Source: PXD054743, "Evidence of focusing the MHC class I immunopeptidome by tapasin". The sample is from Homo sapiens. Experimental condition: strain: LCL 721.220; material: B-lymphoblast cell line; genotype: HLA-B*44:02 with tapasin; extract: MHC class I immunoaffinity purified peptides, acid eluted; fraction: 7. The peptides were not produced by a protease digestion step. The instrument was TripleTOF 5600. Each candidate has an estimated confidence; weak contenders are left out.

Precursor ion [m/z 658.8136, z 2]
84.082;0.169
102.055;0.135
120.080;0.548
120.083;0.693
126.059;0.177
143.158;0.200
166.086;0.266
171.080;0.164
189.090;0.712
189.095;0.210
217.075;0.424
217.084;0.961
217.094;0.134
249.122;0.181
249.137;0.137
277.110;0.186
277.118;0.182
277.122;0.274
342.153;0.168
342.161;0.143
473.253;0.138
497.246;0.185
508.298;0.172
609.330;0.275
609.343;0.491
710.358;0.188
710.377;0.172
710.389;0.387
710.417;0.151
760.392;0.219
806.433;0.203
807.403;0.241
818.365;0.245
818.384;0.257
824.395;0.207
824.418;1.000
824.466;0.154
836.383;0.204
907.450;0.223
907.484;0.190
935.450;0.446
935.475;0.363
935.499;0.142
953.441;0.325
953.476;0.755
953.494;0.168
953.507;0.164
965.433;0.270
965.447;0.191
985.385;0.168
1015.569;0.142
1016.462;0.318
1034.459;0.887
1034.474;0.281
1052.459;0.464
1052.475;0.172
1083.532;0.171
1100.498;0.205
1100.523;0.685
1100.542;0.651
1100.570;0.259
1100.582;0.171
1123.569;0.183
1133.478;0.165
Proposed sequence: SEFENTTRSVF, confident
PTMs: none | Share of listed intensity explained: 45% | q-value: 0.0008 | Protein: Centrosome-associated protein ALMS1 (ALMS1, Q8TCU4) | Location: 3467-3477 | Protein's organism: Homo sapiens | Stretches of unproven order: S1-E2, T7-R8
Peak annotations: 102.055 (immonium E); 120.080 (immonium F); 166.086 (y1); 189.090 (a2); 217.084 (b2); 249.122 (internal EF-CO); 277.118 (internal EF); 609.330 (y5); 710.389 (y6); 807.403 (y7-NH3); 824.418 (y7); 935.450 (y8-H2O); 953.476 (y8); 965.433 (b8); 1034.459 (b9-H2O); 1052.459 (b9); 1083.532 (y9-NH3); 1100.542 (y9)